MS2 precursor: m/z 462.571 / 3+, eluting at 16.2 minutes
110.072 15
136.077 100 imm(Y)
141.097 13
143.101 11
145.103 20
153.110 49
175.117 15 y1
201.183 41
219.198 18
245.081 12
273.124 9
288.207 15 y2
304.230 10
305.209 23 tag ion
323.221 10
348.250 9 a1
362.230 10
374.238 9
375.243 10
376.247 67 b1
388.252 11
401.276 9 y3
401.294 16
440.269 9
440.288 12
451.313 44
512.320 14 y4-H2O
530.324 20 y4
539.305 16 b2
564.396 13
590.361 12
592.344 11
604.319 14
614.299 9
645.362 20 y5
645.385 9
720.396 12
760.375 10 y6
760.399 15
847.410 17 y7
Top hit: [+304.2054]-AYSDDELIR
How sure: near certain
PTMs: an iTRAQ 8-plex tag on the N-terminus
Bonds covered: 8 of 8
Measured neutral mass: 1384.691 Da

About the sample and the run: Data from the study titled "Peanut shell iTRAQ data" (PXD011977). The material is from Arachis hypogaea. Recorded for this sample: run type: fraction series; material: shell; extract: high-pH reversed-phase peptide fraction; itraq channels: mixed treatment conditions. Digestion: trypsin. Mass spectrometer: TripleTOF 5600.